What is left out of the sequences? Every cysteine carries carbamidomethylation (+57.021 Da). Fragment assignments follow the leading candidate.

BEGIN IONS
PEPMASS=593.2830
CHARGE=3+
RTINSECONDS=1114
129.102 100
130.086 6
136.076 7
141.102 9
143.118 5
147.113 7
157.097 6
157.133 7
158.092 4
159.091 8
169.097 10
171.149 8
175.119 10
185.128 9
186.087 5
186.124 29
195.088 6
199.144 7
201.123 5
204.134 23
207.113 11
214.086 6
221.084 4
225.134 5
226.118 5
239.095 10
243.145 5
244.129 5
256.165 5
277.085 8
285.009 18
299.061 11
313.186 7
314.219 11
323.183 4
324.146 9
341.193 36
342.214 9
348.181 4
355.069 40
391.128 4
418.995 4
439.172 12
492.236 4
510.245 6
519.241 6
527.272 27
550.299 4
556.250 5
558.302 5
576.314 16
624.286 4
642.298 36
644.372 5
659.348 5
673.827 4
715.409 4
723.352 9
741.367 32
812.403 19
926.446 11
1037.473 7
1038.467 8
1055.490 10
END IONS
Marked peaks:
129.102  y1-H2O
130.086  y1-NH3
147.113  y1
157.097  int. GV
158.092  int. NA-CO
159.091  Imm-W
169.097  b2-NH3
186.087  int. NA
186.124  b2
195.088  int. HG
204.134  y2
225.134  b3-H2O
226.118  b3-NH3
243.145  b3
244.129  int. GVS
277.085  int. M[+15.9949]E
314.219  a4
323.183  y3-H2O
324.146  int. WH
341.193  y3
342.214  b4
391.128  int. M[+15.9949]EN
439.172  int. DWH
510.245  y4-NH3
519.241  b10²⁺
527.272  y4
558.302  b6-H2O
576.314  b6
624.286  y5-H2O
642.298  y5
659.348  b7-CH4SO
723.352  b7
741.367  y6
812.403  y7
926.446  y8
1037.473  b10
1038.467  y9-NH3
1055.490  y9
Match: GKGVSFM[+15.9949]ENAVDWHGK (confident)
Elemental formula: C78H116N22O24S
Precursor error: +1.0 ppm
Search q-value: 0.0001
From protein: Transketolase 1 (tktA, C7GFA3)
Observed mass: 1776.827 Da
Residues whose order the peaks leave open: G1-K2, S5-F6

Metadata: Derived from Roseburia intestinalis L1-82. Sample details: strain: L1-82; genome: PRJNA30005; medium: YCFA with 0.5% glucose; time: mid-exponential phase. Proteins were subjected to digestion with trypsin. Data were collected with HCD fragmentation on Q Exactive.